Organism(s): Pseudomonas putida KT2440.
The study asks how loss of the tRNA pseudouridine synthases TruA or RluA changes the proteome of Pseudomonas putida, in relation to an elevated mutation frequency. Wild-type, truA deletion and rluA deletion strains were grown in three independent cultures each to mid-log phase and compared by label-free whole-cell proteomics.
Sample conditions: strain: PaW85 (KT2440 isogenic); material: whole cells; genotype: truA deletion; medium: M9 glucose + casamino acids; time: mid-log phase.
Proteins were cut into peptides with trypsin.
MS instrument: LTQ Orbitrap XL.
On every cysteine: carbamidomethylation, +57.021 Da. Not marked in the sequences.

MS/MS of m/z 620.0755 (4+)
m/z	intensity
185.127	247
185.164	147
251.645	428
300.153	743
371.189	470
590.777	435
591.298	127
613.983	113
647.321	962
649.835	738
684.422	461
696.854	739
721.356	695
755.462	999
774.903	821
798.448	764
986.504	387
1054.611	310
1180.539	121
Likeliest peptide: IRDQLTAMGVVLEDSKGTTTWR
Reliability: high, 90%
Modified residues: none | Theoretical neutral mass: 2476.2744 Da | Intensity explained: 51% | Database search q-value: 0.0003 | Measured neutral mass: 2476.273 Da | Residues whose order the peaks leave open: I1-A7, E13-K16, G17-R22
Identified fragments: y11^2 at 647.321 | y14^2 at 774.903 | b7 at 798.448 | y12^2 at 696.854 | y6 at 721.356 | y10^2 at 590.777 | b9 at 986.504 | y10 at 1180.539